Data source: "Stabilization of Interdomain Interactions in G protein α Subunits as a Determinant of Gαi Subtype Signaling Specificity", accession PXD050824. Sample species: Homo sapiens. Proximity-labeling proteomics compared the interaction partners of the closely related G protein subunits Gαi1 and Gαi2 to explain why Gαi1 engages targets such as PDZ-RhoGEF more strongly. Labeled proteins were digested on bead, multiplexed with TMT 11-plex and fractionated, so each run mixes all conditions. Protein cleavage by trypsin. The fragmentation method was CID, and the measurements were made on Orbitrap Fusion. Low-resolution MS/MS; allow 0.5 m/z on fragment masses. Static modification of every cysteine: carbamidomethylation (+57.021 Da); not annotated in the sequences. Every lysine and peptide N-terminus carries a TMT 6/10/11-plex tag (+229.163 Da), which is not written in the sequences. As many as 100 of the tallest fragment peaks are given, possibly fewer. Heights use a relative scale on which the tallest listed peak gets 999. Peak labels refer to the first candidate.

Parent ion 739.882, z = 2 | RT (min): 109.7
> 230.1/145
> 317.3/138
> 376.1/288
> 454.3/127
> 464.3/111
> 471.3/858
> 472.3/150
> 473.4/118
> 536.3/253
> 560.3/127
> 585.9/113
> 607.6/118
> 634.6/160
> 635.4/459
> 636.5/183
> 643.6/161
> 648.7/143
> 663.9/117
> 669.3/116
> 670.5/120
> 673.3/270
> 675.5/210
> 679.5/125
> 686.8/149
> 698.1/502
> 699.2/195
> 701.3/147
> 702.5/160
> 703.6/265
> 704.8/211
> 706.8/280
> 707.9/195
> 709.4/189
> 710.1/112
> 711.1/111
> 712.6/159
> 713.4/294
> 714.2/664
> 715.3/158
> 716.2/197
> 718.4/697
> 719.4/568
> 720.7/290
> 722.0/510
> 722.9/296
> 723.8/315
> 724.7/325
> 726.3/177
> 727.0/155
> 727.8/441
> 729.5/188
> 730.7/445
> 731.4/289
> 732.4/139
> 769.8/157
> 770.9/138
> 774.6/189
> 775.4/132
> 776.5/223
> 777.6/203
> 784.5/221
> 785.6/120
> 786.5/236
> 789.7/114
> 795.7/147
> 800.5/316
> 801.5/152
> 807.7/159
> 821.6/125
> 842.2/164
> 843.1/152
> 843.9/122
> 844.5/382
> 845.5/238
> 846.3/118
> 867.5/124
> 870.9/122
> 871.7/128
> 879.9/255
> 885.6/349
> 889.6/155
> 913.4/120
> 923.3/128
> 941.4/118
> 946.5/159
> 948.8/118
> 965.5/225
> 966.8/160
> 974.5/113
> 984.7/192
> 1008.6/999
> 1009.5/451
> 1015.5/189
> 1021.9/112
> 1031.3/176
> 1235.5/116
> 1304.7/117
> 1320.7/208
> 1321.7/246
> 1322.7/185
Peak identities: [(317.3, "b(1)"), (454.3, "y(4)-NH3"), (464.3, "b(2)"), (471.3, "y(4)"), (472.3, "y(4) iso1"), (635.4, "b(4)"), (636.5, "b(4) iso1"), (730.7, "parent-H2O²⁺"), (844.5, "y(7)"), (845.5, "y(7) iso1"), (1008.6, "b(7)"), (1009.5, "b(7) iso1"), (1015.5, "y(9)"), (1304.7, "b(10)")]
Best candidate: SFGNPFEPQAR, high, 98%
PTMs: only the fixed ones
Elemental formula: C64[13C]4H100N17[15N]O19
Calculated mass: 1477.7517 Da
Matched intensity: 22%
Backbone bonds with an ion: 5 of 10
Protein: Calcium/calmodulin-dependent protein kinase kinase 1 (CAMKK1, Q8N5S9)
Taxon: Homo sapiens
Neutral mass: 1477.749 Da
Order taken from the database: G3-N4, P5-E7, P8-A10